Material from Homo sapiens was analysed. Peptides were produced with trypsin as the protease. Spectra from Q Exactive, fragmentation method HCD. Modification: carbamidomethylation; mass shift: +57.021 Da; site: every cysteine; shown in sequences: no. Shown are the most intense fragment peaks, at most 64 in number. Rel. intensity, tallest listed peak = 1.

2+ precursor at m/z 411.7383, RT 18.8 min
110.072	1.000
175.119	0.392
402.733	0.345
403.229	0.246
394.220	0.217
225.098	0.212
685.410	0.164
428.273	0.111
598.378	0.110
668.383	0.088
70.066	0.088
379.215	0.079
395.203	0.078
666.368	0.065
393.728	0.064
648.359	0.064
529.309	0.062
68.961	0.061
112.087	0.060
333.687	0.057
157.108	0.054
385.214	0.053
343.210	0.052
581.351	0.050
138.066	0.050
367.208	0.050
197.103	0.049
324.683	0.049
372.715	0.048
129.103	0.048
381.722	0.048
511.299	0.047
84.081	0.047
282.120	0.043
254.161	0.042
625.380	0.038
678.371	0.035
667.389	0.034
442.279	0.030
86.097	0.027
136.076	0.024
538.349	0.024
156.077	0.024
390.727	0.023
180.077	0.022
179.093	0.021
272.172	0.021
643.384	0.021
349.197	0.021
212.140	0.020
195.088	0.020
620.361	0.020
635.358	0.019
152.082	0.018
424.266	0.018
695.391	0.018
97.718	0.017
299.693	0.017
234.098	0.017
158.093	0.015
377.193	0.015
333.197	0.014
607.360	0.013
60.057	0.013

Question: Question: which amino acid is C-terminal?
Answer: Arginine, symbol R.

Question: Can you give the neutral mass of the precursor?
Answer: The calculation (m/z − 1.00728) × 2 returns 821.462 Da.

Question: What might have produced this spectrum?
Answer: HSGIPRR (high)

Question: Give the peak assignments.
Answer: 70.066 = imm P; 86.097 = imm L/I; 110.072 = imm H; 112.087 = imm R-NH3; 157.108 = y1-H2O; 158.093 = y1-NH3; 175.119 = y1; 197.103 = a2; 225.098 = b2; 254.161 = int PR; 282.120 = b3; 299.693 = y5^2+; 324.683 = b6^2+; 343.210 = y6^2+; 367.208 = a4; 377.193 = b4-H2O; 395.203 = b4; 402.733 = precursor-H2O^2+; 403.229 = precursor-NH3^2+; 424.266 = int GIPR; 428.273 = y3; 581.351 = y5-NH3; 598.378 = y5; 620.361 = a6; 648.359 = b6; 668.383 = y6-NH3; 685.410 = y6

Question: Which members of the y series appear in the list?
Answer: y1, y3, y5 and y6.

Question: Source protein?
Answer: Filaggrin (FLG, P20930), residues 1046 to 1052.